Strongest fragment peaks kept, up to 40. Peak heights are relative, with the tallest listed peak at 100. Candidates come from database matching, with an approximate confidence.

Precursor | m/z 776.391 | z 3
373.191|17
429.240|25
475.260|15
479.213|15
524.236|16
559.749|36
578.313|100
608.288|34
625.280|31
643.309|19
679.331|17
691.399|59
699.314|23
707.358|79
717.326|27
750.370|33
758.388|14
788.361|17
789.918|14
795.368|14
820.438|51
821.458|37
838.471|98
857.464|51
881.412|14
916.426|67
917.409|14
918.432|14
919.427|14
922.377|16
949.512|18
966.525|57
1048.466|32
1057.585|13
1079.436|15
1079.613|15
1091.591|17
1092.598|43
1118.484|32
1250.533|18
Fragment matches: 608.288 y6; 707.358 y7; 820.438 y8; 1091.591 y11; 479.213 b4; 679.331 b6; 750.370 b7; 881.412 b8
Proposed peptides:
- DSIYSLAMNQLGTIIVSGSTEK (highly likely, 90%)
Elemental formula: C100H167N25O36S; Calculated mass: 2326.1726 Da; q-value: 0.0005; Source protein: WD repeat-containing protein 48 (WDR48, Q8TAF3); Protein's organism: Homo sapiens; Measured neutral mass: 2326.151 Da; Order taken from the database: D1-Y4, S5-L6, N9-L11, G12-I14, S17-K22
Probable second peptide in the scan: VAMQDATAQMAMLQFISSGLSK, 3+, precursor 776.72. Ions: 578.313 y6; 691.399 y7; 717.326 b7; 788.361 b8; 838.471 y8; 966.525 y9; 1079.613 y10

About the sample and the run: organism=Homo sapiens. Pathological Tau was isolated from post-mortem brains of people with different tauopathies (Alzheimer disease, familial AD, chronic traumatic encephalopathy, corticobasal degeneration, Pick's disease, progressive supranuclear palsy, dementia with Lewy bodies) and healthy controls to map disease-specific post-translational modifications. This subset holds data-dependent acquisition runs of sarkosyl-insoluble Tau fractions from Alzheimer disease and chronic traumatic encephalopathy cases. Recorded for this sample: material: cerebral cortex; clinical group: Alzheimer disease; extract: sarkosyl-insoluble fraction. The protein sample was treated with trypsin for digestion. Data acquired on timsTOF Pro.